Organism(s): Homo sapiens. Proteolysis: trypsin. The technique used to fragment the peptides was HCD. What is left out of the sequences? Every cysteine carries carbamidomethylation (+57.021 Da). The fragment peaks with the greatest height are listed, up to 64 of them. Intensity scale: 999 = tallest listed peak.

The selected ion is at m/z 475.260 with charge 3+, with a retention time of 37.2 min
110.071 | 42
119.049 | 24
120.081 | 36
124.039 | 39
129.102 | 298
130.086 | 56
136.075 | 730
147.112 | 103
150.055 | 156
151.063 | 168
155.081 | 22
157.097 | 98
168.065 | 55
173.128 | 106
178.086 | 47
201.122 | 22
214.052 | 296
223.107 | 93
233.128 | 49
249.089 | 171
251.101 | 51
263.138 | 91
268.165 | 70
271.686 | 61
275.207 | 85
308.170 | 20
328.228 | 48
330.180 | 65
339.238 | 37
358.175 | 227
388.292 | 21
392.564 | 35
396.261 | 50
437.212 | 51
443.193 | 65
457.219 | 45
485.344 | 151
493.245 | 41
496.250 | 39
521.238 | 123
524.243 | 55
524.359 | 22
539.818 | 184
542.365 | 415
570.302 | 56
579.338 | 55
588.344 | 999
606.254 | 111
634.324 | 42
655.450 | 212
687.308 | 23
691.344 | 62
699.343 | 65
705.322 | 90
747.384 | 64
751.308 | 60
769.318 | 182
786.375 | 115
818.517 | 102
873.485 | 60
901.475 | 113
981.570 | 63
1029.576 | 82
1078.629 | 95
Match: TM(ox)PPYYLGPLKK
Est. probability: 99%
PTMs: oxidation on M2
Monoisotopic mass: 1422.7581 Da
Share of listed intensity explained: 68%
Bond coverage: 10 of 11
Source protein: Integrator complex subunit 6 (INTS6, Q9UL03)
Location: 418-429
Precursor neutral mass: 1422.758 Da
Fragment matches:
y1: 147.112
y2: 275.207
y3: 388.292
y4: 485.344
y5: 542.365
y5^2: 271.686
y6: 655.450
y6^2: 328.228
y7: 818.517
y8: 981.570
y9: 1078.629
y9^2: 539.818
y10^2: 588.344
y10^3: 392.564
b2: 249.089
b4: 443.193
b5: 606.254
b6: 769.318
y1-18: 129.102
y1-17: 130.086
b6-64: 705.322
b6-18: 751.308
internal-GP: 155.081
internal-LGP: 268.165
internal-PLK: 339.238
internal-PPY: 358.175
internal-GPLK: 396.261
internal-PPYY: 521.238
internal-PPYYL: 634.324
internal-PPYYLG: 691.344
immonium Y: 136.075